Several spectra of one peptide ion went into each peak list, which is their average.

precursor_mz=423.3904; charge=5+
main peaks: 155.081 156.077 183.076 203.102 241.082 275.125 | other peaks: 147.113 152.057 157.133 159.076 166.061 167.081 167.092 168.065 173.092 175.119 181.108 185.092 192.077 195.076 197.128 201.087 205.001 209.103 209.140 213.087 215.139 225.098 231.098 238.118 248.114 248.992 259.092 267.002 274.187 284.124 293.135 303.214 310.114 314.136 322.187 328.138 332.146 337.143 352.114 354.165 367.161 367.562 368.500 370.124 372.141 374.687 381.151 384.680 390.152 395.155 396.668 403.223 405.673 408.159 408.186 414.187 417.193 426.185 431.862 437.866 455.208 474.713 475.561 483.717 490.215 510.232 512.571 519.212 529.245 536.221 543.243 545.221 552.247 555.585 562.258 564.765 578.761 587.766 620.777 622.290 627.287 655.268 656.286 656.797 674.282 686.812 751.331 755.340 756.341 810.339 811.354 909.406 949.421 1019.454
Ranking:
1. EATEEELAHGHVHGAHDHH 99%
Monoisotopic mass: 2111.9158 Da
Bond coverage: 12 of 18
Taxon: Escherichia coli
Residues the ladder does not order: E1-A2, T3-E6, G10-H11, G14-A15
Fragment matches: 156.077 is y1, 173.092 is a2, 183.076 is b2-H2O, 201.087 is b2, 225.098 is y6^3+, 275.125 is y2-H2O, 284.124 is b3-H2O, 293.135 is y2, 322.187 is int LAH, 328.138 is y6-H2O^2+, 332.146 is int HGH, 337.143 is y6^2+, 368.500 is y10^3+, 381.151 is int GAHD, 390.152 is y3-H2O, 396.668 is y7-H2O^2+, 405.673 is y7^2+, 408.159 is y3, 414.187 is y11^3+, 437.866 is y12^3+, 455.208 is y8^2+, 475.561 is y13^3+, 543.243 is y10-H2O^2+, 545.221 is y4, 552.247 is y10^2+, 620.777 is y11^2+, 655.268 is y6-H2O, 810.339 is y7, 909.406 is y8

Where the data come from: Source organism: Escherichia coli. Fragment ions were generated by HCD.